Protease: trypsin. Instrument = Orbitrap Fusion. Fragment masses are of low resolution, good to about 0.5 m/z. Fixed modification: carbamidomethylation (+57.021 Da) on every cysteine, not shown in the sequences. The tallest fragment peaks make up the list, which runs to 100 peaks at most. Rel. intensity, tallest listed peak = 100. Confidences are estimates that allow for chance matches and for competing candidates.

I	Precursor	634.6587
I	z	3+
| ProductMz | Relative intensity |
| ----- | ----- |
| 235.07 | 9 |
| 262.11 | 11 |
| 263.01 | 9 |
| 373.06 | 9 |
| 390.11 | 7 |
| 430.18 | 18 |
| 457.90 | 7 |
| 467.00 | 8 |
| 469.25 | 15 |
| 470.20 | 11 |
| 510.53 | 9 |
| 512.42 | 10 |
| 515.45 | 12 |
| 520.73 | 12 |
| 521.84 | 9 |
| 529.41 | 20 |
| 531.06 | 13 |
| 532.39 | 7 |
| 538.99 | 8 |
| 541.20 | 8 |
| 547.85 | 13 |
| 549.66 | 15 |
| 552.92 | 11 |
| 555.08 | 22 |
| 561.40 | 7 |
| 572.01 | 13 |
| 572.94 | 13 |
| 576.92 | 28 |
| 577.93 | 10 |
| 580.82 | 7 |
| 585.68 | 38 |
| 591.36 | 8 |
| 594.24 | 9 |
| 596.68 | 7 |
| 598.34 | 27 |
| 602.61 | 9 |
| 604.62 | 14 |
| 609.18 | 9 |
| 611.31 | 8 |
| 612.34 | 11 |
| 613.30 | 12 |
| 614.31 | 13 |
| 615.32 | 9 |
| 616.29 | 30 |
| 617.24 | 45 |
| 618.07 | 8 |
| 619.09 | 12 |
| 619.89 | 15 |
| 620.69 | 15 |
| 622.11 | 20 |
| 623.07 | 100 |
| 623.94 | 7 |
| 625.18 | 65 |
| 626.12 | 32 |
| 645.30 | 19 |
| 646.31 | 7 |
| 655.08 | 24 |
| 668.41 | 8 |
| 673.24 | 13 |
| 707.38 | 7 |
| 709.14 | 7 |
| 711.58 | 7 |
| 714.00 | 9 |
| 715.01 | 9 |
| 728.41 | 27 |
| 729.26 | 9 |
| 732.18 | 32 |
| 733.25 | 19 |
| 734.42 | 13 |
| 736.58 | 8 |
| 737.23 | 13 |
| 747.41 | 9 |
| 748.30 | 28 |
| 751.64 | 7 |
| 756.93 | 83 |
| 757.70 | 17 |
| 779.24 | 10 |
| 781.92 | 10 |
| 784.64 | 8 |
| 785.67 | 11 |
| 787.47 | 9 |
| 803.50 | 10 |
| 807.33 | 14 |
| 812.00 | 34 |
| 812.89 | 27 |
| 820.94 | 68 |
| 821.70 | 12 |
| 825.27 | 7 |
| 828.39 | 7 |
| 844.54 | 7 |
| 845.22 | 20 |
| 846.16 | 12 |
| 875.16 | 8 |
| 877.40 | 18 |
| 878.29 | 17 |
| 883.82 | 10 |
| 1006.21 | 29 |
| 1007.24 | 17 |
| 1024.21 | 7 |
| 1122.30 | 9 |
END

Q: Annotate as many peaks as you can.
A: y(3) +TPR (373.06), y(4) +G (430.18), y(5) +T (531.06), y(6) +N (645.30), y(7) +S (732.18), y(8) +L (845.22), y(10)^2 +HV (541.20), y(11)^2 +N (598.34), y(14)^2 +GFI (756.93), y(15)^2 +Q (820.94), b(2) +FN (262.11), b(3) +Q (390.11), b(5) +GF (594.24), b(6) +I (707.38), b(9)^2 +NHV (529.41), y(15)-18^2 (812.00), b(10)^2 or y(16)^3 (585.68), y(6) 13C (646.31), y(7) 13C (733.25), y(8) 13C (846.16)

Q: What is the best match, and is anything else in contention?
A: FNQGFINHVLSNTGTPR, 99%

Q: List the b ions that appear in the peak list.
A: b2, b3, b5, b6 and b9.

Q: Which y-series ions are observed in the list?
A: y3, y4, y5, y6, y7, y8, y10, y11, y14 and y15.

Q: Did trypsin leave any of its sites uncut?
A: No.

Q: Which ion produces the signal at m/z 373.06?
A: The ion y(3) accounts for m/z 373.06: the last 3 residues (TPR), charge 1+.